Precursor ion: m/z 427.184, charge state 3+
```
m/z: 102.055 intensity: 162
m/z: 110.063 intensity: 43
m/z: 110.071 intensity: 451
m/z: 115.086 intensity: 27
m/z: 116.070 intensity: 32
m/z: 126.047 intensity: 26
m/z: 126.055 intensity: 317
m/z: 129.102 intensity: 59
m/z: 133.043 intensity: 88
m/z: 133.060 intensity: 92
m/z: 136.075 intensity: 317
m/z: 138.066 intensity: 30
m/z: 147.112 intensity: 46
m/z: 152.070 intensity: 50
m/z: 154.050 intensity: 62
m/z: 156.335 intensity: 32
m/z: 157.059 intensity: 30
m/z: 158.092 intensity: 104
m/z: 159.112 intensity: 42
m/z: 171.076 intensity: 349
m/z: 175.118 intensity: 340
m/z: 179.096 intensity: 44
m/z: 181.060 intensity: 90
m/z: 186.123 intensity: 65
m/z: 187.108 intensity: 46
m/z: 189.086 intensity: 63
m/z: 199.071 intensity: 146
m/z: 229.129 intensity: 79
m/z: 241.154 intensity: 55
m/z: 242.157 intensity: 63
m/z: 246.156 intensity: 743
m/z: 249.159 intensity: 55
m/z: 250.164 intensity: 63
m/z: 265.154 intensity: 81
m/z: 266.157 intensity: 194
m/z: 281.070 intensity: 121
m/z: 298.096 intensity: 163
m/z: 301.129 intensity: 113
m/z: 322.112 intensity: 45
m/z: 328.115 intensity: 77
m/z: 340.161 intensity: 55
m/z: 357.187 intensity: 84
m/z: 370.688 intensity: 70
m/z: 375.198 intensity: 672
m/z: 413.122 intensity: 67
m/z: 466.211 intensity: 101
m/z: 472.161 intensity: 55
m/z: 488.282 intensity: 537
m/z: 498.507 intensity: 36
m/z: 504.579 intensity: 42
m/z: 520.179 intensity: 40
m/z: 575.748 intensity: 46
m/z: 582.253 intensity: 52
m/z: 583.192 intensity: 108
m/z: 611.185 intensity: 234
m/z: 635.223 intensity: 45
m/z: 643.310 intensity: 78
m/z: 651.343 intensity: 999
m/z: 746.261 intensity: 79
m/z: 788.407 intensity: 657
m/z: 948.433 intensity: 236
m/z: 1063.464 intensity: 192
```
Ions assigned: 102.055 is a1, 110.071 is Imm-H, 133.043 is Imm-C(cam), 136.075 is Imm-Y, 158.092 is y1-17, 175.118 is y1, 179.096 is y3-18^2, 189.086 is a2, 199.071 is b2-18, 229.129 is y2-17, 246.156 is y2, 298.096 is internal C[+57.0215]H, 301.129 is internal HY, 357.187 is y3-18, 375.198 is y3, 413.122 is internal DC[+57.0215]H, 466.211 is y7-17^2, 488.282 is y4, 575.748 is y9^2, 611.185 is b5-18, 651.343 is y5, 788.407 is y6, 948.433 is y7, 1063.464 is y8
ID: ESDC[+57.0215]HYLEAR - near certain
Chemical formula: C52H78N16O20S
Monoisotopic mass: 1278.5299 Da
Intensity explained: 70%
Bond coverage: 9 of 9
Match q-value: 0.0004

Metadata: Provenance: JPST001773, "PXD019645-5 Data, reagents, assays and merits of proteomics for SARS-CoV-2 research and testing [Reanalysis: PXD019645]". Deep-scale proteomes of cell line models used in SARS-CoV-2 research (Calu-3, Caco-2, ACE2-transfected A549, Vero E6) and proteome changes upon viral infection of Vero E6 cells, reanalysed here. Peptides were generated by digestion with trypsin. Instrument used: Orbitrap Fusion Lumos.